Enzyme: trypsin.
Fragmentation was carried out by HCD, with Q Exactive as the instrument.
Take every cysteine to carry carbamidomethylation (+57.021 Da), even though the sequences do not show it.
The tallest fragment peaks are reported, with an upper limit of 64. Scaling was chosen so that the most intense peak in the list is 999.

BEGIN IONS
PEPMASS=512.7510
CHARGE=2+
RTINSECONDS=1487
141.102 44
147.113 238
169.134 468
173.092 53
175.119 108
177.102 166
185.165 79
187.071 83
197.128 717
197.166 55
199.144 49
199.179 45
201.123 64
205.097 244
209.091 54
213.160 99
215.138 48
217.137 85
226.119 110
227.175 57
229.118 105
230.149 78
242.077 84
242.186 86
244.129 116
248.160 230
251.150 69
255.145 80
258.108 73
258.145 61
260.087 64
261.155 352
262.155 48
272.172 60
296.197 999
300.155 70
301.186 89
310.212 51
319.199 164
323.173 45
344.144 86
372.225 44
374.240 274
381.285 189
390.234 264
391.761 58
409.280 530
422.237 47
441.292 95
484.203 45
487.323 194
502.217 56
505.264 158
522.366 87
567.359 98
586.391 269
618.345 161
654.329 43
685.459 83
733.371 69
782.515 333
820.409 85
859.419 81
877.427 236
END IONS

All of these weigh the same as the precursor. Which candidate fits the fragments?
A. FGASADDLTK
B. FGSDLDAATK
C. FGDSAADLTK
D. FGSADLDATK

Candidate B.

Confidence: firm
Matched peaks: 147.113 is y1+, 177.102 is a2+, 205.097 is b2+, 230.149 is y2-H2O+, 242.077 is internal GSD-H2O, 244.129 is y5-H2O++, 248.160 is y2+, 258.108 is internal DAA, 260.087 is internal GSD, 300.155 is internal LDA, 301.186 is y3-H2O+, 319.199 is y3+, 344.144 is internal DLD, 372.225 is y4-H2O+, 390.234 is y4+, 505.264 is y5+, 618.345 is y6+, 733.371 is y7+, 820.409 is y8+, 859.419 is y9-H2O+, 877.427 is y9+